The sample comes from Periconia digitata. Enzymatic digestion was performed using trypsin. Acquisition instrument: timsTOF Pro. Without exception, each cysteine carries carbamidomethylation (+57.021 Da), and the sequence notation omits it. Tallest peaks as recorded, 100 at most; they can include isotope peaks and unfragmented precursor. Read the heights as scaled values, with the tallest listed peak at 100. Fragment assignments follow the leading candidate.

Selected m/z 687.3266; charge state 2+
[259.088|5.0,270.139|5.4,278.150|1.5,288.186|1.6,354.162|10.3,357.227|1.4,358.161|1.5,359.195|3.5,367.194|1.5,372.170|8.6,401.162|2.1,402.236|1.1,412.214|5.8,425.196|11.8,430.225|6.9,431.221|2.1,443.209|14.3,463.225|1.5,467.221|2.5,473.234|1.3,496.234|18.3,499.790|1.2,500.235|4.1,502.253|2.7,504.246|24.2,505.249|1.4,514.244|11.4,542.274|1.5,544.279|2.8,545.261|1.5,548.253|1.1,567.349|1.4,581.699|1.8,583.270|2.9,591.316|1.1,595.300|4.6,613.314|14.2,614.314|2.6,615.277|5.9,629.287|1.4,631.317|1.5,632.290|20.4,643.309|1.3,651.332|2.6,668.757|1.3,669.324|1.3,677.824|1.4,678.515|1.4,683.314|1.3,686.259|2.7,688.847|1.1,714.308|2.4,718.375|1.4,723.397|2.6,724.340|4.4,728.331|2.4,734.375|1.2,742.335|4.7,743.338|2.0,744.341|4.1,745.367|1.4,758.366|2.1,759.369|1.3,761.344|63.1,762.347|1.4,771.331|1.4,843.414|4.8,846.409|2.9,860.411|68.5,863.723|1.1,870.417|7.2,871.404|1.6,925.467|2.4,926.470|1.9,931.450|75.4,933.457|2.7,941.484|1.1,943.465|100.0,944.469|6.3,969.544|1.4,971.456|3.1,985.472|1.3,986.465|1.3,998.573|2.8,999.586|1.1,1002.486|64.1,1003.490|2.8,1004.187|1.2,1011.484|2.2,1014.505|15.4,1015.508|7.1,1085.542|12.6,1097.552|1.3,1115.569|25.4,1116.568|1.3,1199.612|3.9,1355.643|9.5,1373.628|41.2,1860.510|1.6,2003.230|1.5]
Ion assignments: 278.15 -> y2, 504.25 -> y4, 761.34 -> y6, 860.41 -> y7, 931.45 -> y8, 1002.49 -> y9, 1115.57 -> y10, 259.09 -> b2, 372.17 -> b3, 443.21 -> b4, 514.24 -> b5, 613.31 -> b6, 870.42 -> b8, 615.28 -> y5-NH3, 985.47 -> y9-NH3, 1097.55 -> y10-H2O, 354.16 -> b3-H2O, 425.20 -> b4-H2O, 496.23 -> b5-H2O, 595.30 -> b6-H2O, 724.34 -> b7-H2O, 505.25 -> y4 isotope, 614.31 -> b6 isotope, 762.35 -> y6 isotope, 1003.49 -> y9 isotope, 1116.57 -> y10 isotope
Peptide call: EEIAAVEQPEMK (confident)
Modified residues: none; Calculated monoisotopic mass: 1372.6544 Da; Mass error: -11.5 ppm; Share of listed intensity explained: 56%; Backbone bonds with an ion: 7 of 11; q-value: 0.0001; Source protein: Mucin-7 (PDIGIT_LOCUS8812, A0A9W4UIQ4); Protein positions: 671-682; Taxon: Periconia digitata; Neutral mass: 1372.639 Da; Order not fixed by the main ion series: E7-Q8, P9-E10, M11-K12
Likely co-fragmented peptide: SSLAAPTISGPDEK, 2+, precursor 686.85. Ions: 430.23 -> b5, 745.37 -> y7, 846.41 -> y8, 943.47 -> y9, 1014.51 -> y10, 1085.54 -> y11